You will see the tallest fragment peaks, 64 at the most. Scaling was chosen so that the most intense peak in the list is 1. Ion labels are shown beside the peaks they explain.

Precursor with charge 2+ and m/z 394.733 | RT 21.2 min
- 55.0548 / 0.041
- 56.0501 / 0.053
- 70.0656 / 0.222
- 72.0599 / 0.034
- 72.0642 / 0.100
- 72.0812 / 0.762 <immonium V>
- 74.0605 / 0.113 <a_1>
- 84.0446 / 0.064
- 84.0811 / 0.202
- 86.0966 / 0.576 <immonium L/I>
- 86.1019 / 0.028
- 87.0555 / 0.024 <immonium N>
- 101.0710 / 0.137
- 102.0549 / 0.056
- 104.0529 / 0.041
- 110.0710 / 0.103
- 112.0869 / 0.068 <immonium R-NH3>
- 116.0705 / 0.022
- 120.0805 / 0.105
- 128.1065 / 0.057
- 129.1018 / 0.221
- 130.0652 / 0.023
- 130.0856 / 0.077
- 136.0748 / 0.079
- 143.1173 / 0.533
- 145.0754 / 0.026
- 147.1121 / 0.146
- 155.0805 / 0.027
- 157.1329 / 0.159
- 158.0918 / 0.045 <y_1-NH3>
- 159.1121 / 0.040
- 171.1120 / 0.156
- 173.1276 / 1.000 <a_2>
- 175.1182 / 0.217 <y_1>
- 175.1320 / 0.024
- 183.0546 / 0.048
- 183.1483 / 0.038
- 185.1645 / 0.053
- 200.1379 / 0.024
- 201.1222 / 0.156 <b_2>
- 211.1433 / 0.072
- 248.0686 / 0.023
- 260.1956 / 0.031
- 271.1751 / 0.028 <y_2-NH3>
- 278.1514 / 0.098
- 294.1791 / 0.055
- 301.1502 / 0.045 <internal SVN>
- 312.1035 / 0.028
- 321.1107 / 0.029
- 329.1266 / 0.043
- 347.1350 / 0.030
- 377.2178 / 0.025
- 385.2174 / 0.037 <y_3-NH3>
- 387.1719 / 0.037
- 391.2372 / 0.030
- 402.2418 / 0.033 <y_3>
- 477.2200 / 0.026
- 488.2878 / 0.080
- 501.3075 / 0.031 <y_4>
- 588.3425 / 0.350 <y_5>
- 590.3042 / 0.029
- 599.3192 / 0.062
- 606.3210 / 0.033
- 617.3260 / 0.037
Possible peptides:
  TVSVNIR | probable, 90%
Modified residues: none | Formula: C33H61N11O11 | Calculated monoisotopic mass: 787.4552 Da | Backbone bonds with an ion: 4 of 6 | Organism: Nitrospira moscoviensis

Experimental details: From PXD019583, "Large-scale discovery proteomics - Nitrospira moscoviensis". The sample was taken from Nitrospira moscoviensis. Experimental condition: run type: fraction series; strain: M-1; genome: NZ_CP011801.1; material: cells; medium: NOB mineral salts medium with nitrite; setting: membrane bioreactor, steady state; extract: soluble protein fraction, high pH reversed-phase fractionated; fraction: high pH fraction 3. Proteins were subjected to digestion with trypsin. The measurements were made on Q Exactive.